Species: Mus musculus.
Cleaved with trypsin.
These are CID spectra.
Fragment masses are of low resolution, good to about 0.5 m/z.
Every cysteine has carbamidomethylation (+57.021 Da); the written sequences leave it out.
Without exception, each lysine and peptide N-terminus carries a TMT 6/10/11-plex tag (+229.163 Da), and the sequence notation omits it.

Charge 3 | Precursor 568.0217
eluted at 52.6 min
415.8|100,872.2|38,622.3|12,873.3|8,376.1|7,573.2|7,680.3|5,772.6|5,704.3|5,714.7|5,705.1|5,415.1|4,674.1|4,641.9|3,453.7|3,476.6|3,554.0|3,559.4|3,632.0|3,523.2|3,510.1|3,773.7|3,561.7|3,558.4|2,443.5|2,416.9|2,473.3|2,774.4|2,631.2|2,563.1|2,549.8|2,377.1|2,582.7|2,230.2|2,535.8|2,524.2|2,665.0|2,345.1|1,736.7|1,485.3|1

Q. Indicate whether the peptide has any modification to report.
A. No, there is none to report.

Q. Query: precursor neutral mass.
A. Result 1701.043 Da; calc: (m/z − 1.00728) × 3.

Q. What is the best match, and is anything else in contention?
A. LWVEDPKK (prob. 90%)

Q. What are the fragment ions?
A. 415.8 [y3++ +PKK], 473.3 [y4++ +D], 680.3 [y7++ +WVE], 872.2 [b5], 873.3 [b5 M+1]